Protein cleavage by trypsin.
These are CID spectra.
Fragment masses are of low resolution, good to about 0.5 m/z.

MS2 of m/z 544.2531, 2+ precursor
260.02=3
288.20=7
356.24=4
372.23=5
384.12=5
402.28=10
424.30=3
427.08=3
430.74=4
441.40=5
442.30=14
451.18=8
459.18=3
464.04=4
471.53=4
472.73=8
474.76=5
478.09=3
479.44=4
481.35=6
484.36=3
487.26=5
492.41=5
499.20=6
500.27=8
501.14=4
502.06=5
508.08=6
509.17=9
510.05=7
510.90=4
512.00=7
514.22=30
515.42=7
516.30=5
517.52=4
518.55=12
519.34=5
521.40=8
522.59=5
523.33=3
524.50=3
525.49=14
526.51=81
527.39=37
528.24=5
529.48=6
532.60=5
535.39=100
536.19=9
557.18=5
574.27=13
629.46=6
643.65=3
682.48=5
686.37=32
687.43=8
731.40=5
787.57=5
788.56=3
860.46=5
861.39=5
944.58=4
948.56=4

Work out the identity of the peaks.
| m/z | ion |
|---|---|
| 288.20 | y2 |
| 384.12 | b4-H2O |
| 402.28 | b4 |
| 442.30 | b5-NH3 or y8-H2O^2 |
| 459.18 | b5 |
| 509.17 | y9^2 |
| 514.22 | y4 |
| 535.39 | prec-H2O^2 |
| 557.18 | b6-NH3 |
| 574.27 | b6 |
| 629.46 | y5 |
| 686.37 | y6 |
| 687.43 | y6+i |
| 787.57 | y7 |
| 788.56 | y7+i |

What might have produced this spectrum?
#1 ADNTGDPELR: 99%

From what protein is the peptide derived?
Methionyl-tRNA synthetase (SAMN02745229_03017, A0A1M6AS48, Butyrivibrio fibrisolvens), residues 574 to 583.

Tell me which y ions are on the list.
y2, y4, y5, y6, y7 and y9.